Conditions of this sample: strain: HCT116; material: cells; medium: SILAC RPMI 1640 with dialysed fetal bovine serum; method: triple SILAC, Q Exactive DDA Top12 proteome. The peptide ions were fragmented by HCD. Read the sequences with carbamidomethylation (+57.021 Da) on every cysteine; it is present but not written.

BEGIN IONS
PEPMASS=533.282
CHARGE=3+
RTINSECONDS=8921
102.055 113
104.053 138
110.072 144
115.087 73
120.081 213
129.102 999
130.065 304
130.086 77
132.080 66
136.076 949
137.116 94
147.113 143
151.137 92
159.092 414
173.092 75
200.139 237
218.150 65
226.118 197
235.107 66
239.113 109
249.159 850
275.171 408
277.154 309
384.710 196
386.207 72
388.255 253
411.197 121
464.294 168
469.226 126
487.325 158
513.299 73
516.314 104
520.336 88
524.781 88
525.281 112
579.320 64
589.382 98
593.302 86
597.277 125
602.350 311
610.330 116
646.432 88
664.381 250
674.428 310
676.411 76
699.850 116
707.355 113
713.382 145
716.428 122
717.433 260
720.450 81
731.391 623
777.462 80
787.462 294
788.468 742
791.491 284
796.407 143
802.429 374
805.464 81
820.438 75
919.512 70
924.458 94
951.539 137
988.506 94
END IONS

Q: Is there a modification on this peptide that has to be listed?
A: Nope.

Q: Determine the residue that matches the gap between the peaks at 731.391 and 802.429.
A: For a gap of 71.038, the match is alanine (A), with residue mass 71.037.

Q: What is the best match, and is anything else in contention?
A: AKPQGQWAEDVLGAK [99%]

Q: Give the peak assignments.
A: 102.06 is E immonium, 129.10 is y1-18, 130.09 is y1-17, 147.11 is y1, 159.09 is W immonium, 200.14 is b2, 218.15 is y2, 275.17 is y3, 388.26 is y4, 411.20 is int. PQGQ, 487.33 is y5, 593.30 is b6-17, 597.28 is b11-17^2+, 602.35 is y6, 610.33 is b6, 699.85 is y13^2+, 713.38 is y7-18, 731.39 is y7, 796.41 is b7, 802.43 is y8, 988.51 is y9

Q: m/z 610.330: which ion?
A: Ion: b6. m/z: 610.330. Corresponds to the first 6 residues (AKPQGQ), charge 1+.

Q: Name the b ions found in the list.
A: b2, b6 and b7.

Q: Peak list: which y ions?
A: y1, y2, y3, y4, y5, y6, y7, y8, y9 and y13.